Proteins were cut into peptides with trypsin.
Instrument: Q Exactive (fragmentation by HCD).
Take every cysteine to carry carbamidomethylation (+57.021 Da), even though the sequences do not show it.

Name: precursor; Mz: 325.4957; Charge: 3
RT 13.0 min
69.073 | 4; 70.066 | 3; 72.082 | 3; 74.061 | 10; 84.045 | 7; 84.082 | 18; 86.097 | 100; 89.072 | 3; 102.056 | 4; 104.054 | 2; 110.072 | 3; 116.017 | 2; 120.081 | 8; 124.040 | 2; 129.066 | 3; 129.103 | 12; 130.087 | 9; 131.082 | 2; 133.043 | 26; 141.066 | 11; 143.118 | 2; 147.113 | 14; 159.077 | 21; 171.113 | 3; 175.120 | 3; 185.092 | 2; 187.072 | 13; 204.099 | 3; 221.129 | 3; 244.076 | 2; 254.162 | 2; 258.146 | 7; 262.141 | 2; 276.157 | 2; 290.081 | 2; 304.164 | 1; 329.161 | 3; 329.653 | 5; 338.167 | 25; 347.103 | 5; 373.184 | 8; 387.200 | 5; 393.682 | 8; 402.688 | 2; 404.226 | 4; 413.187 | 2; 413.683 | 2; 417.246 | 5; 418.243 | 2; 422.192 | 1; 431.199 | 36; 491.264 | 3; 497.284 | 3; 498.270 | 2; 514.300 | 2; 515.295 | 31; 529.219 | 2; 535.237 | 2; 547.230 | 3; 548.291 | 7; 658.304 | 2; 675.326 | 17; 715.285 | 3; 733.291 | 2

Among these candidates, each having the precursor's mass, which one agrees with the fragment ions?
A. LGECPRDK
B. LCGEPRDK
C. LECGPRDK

A fits best. Matches (b and y ions) = 10 for A, 7 for B and 7 for C.

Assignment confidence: 99%
What each peak is: {"70.066": "P immonium", "74.061": "y1++", "84.045": "E-H2O immonium", "84.082": "K-NH3 immonium", "86.097": "L/I immonium", "102.056": "E immonium", "129.103": "y1-H2O", "130.087": "y1-NH3", "133.043": "C(cam) immonium", "143.118": "a2", "147.113": "y1", "159.077": "int GE-CO", "171.113": "b2", "187.072": "int GE", "254.162": "int PR", "262.141": "y2", "290.081": "int EC", "329.161": "y5-H2O++", "329.653": "y5-NH3++", "338.167": "y5++", "347.103": "int GEC", "393.682": "y6-H2O++", "402.688": "y6++", "418.243": "y3", "422.192": "y7-H2O++", "431.199": "y7++", "497.284": "y4-H2O", "498.270": "y4-NH3", "515.295": "y4", "529.219": "int CPRD", "658.304": "y5-NH3", "675.326": "y5"}